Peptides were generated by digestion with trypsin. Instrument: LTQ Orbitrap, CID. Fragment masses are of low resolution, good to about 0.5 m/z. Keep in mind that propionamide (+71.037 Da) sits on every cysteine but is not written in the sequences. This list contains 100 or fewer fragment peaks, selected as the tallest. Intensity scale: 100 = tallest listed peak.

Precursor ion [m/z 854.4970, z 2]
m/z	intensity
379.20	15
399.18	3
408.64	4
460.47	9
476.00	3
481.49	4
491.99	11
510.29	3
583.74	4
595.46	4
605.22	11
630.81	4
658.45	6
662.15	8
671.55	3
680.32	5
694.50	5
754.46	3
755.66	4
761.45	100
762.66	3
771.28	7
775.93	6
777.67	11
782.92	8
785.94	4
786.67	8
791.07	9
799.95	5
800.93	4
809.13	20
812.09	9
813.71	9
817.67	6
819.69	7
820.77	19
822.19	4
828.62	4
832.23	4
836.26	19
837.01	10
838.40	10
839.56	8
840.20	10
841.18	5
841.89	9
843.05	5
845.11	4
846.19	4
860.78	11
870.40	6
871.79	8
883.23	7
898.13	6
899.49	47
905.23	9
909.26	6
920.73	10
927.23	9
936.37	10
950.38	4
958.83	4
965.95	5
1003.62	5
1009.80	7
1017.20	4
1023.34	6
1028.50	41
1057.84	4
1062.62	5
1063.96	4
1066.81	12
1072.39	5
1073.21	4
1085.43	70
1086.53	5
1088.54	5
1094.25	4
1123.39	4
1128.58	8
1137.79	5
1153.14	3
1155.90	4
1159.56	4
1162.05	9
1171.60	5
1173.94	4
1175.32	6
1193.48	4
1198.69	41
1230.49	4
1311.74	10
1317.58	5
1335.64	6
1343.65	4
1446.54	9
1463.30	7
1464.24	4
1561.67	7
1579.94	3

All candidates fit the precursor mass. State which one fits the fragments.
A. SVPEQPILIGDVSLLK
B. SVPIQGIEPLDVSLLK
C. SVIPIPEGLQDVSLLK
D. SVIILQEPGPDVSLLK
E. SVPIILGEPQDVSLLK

(E)
Matched b and y ion counts: 4 for A, 5 for B, 7 for C, 6 for D and 12 for E.

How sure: very strong, 99%
What each peak is: 379.20 b4-18 | 460.47 y4 | 510.29 b5 | 595.46 a6 | 605.22 b6-18 | 680.32 b7 | 761.45 y14^2+ | 899.49 y8 | 1028.50 y9 | 1085.43 y10 | 1086.53 y10 iso1 | 1198.69 y11 | 1311.74 y12 | 1317.58 b13-18 | 1335.64 b13